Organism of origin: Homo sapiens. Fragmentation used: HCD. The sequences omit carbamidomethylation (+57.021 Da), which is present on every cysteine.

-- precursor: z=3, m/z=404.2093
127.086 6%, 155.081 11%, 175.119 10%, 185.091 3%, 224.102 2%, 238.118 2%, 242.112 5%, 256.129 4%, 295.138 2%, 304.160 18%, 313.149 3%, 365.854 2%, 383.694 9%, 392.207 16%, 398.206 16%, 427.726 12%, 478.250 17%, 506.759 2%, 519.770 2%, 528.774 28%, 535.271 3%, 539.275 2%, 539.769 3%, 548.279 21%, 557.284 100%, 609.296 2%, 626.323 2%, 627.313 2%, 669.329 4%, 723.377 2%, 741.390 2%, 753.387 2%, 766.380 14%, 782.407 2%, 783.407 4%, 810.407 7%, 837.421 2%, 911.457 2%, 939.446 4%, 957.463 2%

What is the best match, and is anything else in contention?
PGTTAPPREER
How sure: confident

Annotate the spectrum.
127.086 → a2+
155.081 → b2+
175.119 → y1+
238.118 → b3-H2O+
256.129 → b3+
304.160 → y2+
383.694 → y6-NH3++
392.207 → y6++
398.206 → parent-H2O+++
427.726 → y7++
478.250 → y8++
519.770 → y9-H2O++
528.774 → y9++
548.279 → y10-H2O++
557.284 → y10++
609.296 → PPREE internal
669.329 → y5-NH3+
766.380 → y6-NH3+
783.407 → y6+
837.421 → y7-NH3+